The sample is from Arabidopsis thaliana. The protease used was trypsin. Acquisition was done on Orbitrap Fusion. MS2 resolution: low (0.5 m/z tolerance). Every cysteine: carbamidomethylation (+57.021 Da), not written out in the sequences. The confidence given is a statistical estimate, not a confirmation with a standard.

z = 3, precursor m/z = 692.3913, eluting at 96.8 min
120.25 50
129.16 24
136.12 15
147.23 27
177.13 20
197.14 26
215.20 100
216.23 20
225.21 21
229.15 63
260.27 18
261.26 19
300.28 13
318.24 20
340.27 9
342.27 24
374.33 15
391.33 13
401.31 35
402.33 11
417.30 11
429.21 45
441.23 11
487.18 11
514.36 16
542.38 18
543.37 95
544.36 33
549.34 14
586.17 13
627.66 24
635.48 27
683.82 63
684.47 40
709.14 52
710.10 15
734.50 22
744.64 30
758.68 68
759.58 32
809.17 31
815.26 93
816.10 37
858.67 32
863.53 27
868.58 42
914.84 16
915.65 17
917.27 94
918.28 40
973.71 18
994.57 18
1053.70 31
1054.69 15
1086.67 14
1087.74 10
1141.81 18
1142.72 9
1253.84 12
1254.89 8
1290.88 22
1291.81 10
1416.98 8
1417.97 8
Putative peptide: EIGFIVYSIGKPLDPWLK (0.99)
Precursor mass error: +0.9 ppm | Bonds covered: 12 of 17 | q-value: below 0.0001 | Protein: UDP-glucose 6-dehydrogenase 4 (UGD4, Q9FM01) | Residues: 457-474 | Order not shown by the fragments: S8-I9, G10-K11, P12-D14, P15-W16
Fragment matches: 120.25 (Imm-F), 129.16 (y1-H2O), 136.12 (Imm-Y), 147.23 (y1), 215.20 (a2), 225.21 (b2-H2O), 260.27 (y2), 300.28 (b3), 542.38 (b5-H2O), 543.37 (y4), 544.36 (y4 iso1), 627.66 (y11++), 709.14 (y12++), 758.68 (y13++), 815.26 (y14++), 868.58 (y7), 917.27 (y16++), 973.71 (y17++), 1053.70 (y9), 1054.69 (y9 iso1), 1253.84 (y11), 1254.89 (y11 iso1), 1416.98 (y12)